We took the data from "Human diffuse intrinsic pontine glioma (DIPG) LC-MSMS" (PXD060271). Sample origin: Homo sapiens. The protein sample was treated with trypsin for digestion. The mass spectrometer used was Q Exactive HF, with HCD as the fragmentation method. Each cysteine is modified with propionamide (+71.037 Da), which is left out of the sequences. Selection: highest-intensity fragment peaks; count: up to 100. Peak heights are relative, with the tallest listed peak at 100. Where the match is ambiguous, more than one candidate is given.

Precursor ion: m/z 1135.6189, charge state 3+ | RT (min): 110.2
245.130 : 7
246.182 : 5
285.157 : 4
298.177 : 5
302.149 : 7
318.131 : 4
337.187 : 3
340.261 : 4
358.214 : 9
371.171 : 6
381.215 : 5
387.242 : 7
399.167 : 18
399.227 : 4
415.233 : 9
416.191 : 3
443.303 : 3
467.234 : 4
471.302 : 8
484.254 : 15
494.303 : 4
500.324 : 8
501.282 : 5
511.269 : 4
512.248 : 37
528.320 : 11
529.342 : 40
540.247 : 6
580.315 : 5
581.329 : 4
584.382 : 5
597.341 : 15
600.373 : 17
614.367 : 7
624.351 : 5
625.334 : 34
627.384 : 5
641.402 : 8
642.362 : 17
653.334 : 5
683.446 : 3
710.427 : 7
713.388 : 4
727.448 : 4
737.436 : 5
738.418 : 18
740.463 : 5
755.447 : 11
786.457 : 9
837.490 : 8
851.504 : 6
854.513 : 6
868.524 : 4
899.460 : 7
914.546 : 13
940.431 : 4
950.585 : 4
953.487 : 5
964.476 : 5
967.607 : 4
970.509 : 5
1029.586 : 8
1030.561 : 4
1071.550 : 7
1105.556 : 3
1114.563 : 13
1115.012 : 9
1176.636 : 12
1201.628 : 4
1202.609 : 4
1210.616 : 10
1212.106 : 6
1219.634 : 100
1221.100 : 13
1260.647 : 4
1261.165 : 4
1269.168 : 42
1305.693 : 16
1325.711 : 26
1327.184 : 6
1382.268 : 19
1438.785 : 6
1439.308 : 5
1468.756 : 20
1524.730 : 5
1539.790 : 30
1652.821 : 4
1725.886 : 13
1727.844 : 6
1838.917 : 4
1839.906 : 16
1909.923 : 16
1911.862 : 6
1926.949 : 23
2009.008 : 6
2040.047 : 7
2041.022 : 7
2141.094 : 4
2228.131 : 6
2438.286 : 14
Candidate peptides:
- INGPFLIIVPLSTLSNWAYEFDKWAPSVVK: almost certain, 99%
Monoisotopic mass: 3403.8220 Da | Precursor mass error: +3.8 ppm | Intensity explained: 70% | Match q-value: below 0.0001 | Measured neutral mass: 3403.835 Da | Order not shown by the fragments: I1-G3, P4-F5, P10-L11, P26-V28, V29-K30
Fragment matches:
internal-PF 245.13
y(2) 246.18
b(3) 285.16
internal-PLS 298.18
internal-GPF 302.15
internal-LII 340.26
internal-PFL 358.21
internal-PLST 399.23
internal-PFLI 471.30
b(5)-H2O 511.27
b(5)-NH3 512.25
y(5) 529.34
y(10)-NH3^2+ 580.32
internal-PFLII 584.38
y(6) 600.37
a(6) 614.37
b(6)-H2O 624.35
b(6)-NH3 625.33
b(6) 642.36
y(11)^2+ 653.33
b(7)-H2O 737.44
b(7)-NH3 738.42
b(7) 755.45
y(7) 786.46
b(8)-NH3 851.50
b(8) 868.52
y(8) 914.55
b(9)-NH3 950.59
b(9) 967.61
y(9) 1029.59
y(19)-H2O^2+ 1105.56
y(19)^2+ 1114.56
y(10) 1176.64
y(21)-H2O^2+ 1210.62
y(21)^2+ 1219.63
y(22)-NH3^2+ 1260.65
y(22)^2+ 1269.17
y(11) 1305.69
y(23)^2+ 1325.71
y(24)^2+ 1382.27
y(25)^2+ 1438.79
y(12) 1468.76
y(13) 1539.79
y(14) 1725.89
y(15) 1839.91
y(16)-NH3 1909.92
y(16) 1926.95
y(17) 2040.05
y(18) 2141.09
y(19) 2228.13
y(21) 2438.29